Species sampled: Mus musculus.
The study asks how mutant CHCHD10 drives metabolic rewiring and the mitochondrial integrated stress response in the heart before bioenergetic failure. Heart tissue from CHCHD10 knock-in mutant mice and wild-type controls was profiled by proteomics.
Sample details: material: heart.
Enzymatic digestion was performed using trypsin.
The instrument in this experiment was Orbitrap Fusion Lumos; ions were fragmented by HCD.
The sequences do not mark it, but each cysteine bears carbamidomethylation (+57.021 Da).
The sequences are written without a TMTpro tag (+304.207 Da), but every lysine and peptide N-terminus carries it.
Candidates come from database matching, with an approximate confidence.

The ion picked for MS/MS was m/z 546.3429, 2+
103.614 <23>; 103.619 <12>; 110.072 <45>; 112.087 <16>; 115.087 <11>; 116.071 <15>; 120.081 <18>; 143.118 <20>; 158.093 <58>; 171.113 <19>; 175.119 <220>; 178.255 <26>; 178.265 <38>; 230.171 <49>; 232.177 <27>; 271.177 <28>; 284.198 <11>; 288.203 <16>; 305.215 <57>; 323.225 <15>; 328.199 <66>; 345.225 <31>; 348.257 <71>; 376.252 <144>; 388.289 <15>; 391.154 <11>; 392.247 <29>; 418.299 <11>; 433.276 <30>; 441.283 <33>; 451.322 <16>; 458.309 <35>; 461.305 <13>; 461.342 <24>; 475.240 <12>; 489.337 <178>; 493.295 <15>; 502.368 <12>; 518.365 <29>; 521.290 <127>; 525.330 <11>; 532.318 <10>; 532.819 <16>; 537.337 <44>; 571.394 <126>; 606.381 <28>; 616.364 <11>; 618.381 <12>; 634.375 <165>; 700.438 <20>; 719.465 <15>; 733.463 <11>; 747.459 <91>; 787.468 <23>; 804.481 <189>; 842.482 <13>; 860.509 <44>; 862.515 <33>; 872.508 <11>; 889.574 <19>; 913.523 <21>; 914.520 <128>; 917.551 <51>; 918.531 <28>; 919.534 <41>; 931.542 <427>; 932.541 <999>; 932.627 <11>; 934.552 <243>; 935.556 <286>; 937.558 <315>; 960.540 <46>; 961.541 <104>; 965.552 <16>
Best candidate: SEILGLR (high, 99%)
Mods: only the fixed ones
Elemental formula: C42[13C]7H87N11[15N]2O14
Theoretical neutral mass: 1090.6671 Da
Share of listed intensity explained: 27%
Bond coverage: 6 of 6
Protein: Plakophilin-2 (Pkp2, Q9CQ73)
Location: 188-194
Observed mass: 1090.671 Da
Residues whose order the peaks leave open: none
Matched peaks:
175.119,y1
288.203,y2
345.225,y3
458.309,y4
571.394,y5
700.438,y6
392.247,b1
521.290,b2
634.375,b3
747.459,b4
804.481,b5
158.093,y1-17
271.177,y2-17
328.199,y3-17
441.283,y4-17
616.364,b3-18
493.295,a2
606.381,a3
719.465,a4
537.337,p-18^2
284.198,internal ILG
112.087,Imm-R-17
305.215,tag ion